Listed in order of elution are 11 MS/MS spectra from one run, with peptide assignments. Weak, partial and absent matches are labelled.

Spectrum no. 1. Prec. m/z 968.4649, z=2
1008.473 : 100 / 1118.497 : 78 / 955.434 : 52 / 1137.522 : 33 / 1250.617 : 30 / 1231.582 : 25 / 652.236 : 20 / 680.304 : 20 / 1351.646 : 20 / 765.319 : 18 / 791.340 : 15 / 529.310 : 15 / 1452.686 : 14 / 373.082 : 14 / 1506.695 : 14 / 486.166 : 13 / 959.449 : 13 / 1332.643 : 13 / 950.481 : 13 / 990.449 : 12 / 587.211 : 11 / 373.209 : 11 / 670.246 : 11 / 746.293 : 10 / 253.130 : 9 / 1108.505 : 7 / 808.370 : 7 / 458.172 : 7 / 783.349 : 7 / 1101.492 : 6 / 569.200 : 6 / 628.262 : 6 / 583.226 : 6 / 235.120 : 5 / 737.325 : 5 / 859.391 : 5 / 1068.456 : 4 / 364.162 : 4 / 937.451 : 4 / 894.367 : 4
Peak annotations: -
Suggested sequence: unidentified

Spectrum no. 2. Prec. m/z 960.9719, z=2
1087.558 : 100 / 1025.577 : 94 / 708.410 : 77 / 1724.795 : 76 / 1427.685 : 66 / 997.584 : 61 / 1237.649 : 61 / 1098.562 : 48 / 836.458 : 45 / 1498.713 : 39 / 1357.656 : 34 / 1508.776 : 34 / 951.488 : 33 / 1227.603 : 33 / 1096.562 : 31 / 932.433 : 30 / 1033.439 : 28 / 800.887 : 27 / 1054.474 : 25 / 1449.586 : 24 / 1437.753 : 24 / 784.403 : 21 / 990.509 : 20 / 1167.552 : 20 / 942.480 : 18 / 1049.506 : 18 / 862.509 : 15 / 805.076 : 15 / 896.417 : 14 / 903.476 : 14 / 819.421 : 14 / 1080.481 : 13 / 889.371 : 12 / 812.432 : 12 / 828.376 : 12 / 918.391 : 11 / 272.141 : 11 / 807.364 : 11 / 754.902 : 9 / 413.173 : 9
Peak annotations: -
Suggested sequence: unknown

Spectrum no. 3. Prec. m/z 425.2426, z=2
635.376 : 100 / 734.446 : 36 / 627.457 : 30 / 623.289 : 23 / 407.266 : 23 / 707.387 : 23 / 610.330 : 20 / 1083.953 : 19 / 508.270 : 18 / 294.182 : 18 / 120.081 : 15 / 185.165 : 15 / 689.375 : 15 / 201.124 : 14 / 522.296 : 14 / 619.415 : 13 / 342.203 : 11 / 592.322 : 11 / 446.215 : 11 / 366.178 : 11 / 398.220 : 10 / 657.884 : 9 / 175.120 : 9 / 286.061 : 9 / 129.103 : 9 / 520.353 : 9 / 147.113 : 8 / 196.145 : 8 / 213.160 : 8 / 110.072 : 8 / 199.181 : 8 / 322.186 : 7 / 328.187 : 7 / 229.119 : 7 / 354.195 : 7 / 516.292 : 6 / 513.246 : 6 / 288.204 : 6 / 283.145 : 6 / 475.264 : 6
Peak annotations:
ion	m/z
y1	147.113
y2	294.182
y3	407.266
y4	520.353
y5	635.376
y6	734.446
y1-H2O	129.103
internal VDL	328.187
internal DLL	342.203
F immonium	120.081
Suggested sequence: DVDLLFK
Certainty: probable
Elemental formula: C40H64N8O12 | Intensity explained: 40% | Protein match: EF hand domain-containing protein (TGVEG_223520, V4YW85) | Taxon: Toxoplasma gondii

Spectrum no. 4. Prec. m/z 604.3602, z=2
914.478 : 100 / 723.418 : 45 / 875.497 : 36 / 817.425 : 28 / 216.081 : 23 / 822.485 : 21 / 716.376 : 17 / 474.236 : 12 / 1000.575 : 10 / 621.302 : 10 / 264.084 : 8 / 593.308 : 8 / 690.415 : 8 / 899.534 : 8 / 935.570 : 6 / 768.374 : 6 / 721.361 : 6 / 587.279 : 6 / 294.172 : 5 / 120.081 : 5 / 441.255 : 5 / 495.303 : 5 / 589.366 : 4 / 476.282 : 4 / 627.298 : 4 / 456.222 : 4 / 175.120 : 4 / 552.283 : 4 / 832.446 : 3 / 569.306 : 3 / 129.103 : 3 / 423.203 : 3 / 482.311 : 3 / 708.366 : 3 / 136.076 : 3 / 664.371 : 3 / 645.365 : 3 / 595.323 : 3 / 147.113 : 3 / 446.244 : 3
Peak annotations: -
Suggested sequence: unidentified

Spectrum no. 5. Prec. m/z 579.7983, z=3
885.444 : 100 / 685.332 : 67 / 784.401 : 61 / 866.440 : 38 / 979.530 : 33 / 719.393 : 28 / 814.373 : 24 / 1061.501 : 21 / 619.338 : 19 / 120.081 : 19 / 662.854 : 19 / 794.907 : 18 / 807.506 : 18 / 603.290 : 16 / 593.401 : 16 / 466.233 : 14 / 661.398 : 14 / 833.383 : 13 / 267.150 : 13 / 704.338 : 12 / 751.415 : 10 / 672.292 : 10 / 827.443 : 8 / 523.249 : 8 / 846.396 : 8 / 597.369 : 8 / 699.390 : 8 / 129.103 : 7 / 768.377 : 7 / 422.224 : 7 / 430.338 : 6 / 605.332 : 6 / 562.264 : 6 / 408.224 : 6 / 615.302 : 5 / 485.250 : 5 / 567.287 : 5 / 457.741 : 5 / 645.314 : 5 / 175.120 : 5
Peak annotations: -
Suggested sequence: not identified

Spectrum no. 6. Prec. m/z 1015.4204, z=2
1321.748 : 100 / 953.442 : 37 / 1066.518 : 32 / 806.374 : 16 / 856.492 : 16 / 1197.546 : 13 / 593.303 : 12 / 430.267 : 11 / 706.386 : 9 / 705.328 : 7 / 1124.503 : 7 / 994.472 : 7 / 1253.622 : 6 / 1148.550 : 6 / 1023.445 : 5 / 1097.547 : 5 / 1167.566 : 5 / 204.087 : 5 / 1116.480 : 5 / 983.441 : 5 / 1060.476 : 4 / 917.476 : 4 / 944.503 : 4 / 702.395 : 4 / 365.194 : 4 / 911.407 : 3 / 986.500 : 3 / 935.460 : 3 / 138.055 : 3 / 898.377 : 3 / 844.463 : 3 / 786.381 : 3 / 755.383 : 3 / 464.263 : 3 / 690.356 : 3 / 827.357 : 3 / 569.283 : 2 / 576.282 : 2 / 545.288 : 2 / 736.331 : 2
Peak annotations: -
Suggested sequence: no confident match

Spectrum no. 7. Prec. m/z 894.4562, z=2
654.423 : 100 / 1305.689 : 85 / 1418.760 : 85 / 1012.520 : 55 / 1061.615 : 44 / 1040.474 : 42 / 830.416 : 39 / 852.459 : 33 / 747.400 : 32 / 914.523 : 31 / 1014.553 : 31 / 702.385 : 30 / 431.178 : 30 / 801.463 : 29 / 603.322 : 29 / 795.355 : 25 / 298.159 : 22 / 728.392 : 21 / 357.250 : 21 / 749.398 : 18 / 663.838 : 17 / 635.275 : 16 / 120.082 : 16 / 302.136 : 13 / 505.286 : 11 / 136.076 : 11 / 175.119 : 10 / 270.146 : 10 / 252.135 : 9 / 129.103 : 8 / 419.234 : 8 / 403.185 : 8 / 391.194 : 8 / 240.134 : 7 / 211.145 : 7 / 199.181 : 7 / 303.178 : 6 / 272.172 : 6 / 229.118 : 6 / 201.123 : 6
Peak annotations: -
Suggested sequence: none found

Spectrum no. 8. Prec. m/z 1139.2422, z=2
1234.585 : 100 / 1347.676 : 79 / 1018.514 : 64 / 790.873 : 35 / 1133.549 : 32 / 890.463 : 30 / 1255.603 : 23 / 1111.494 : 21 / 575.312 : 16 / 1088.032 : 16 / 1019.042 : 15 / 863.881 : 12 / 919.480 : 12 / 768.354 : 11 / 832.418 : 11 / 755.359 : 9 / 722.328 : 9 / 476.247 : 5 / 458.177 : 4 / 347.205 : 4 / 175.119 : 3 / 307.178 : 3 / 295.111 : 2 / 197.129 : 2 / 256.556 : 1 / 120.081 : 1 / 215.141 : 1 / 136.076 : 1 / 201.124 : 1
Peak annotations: -
Suggested sequence: unassigned
A peptide near this m/z would explain some peaks: FAAQAAHQGTASQYFM[Oxidation]LLLLTDGAVTDVEATR, 3+, precursor 1138.24. Ions: y1 175.119, y3 347.205, y4 476.247, y5 575.312, y8 890.463, y10 1018.514, y11 1133.549, y12 1234.585, y13 1347.676

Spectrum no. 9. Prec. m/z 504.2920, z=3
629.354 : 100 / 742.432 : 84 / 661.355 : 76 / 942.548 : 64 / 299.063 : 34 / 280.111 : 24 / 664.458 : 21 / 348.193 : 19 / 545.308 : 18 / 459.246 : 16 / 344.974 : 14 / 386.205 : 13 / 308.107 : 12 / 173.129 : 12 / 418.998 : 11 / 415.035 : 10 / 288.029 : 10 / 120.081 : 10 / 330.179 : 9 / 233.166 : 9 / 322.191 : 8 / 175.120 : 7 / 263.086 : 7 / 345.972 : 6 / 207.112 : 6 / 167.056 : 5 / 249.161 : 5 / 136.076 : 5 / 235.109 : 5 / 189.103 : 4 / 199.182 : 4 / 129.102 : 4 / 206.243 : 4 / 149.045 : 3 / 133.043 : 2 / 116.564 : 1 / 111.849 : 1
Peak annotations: -
Suggested sequence: not identified

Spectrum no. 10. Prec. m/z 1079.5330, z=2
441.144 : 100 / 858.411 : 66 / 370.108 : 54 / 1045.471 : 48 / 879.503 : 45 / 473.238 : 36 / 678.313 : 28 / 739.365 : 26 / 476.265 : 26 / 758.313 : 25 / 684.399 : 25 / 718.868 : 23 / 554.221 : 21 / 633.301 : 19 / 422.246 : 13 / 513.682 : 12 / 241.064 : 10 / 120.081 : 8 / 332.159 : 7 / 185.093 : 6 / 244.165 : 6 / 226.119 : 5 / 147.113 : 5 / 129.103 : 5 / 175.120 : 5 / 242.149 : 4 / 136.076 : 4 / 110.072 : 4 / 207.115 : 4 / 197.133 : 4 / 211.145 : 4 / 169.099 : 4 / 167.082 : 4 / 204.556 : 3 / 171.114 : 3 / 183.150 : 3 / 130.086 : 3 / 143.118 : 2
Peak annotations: -
Suggested sequence: not identified

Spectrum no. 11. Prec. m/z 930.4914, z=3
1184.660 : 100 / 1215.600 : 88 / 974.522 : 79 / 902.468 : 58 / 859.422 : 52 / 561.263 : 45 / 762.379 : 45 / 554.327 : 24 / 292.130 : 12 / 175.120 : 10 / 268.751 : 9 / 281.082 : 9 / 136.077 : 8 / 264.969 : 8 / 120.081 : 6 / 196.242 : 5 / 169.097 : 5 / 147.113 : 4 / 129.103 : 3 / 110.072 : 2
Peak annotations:
ion	m/z
y1	175.120
y5	561.263
y8	902.468
y11	1215.600
b9	974.522
b11	1184.660
internal PA	169.097
internal YQ	292.130
H immonium	110.072
Y immonium	136.077
Suggested sequence: VLPAVHEDLPIYQVLAELLDAEGER
Certainty: probable
Elemental formula: C126H201N31O40 | Intensity explained: 71% | Protein match: HIT zinc finger domain-containing protein (BN1205_056110, B9QIS0) | Taxon: Toxoplasma gondii

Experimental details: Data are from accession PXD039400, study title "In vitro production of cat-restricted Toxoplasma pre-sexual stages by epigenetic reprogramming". Species listed for the study: Homo sapiens and Toxoplasma gondii RH. Sample conditions: strain: RH AP2XII-1 mAID / AP2XI-2 mAID; material: infected human foreskin fibroblast cells; genotype: AP2XII-1 and AP2XI-2 conditional double knockdown (auxin-inducible degron); treatment: indole-3-acetic acid (AP2 depletion); time: 48 h; medium: DMEM with 10% fetal bovine serum. Proteolysis was carried out with trypsin. These spectra were measured on Q Exactive HF.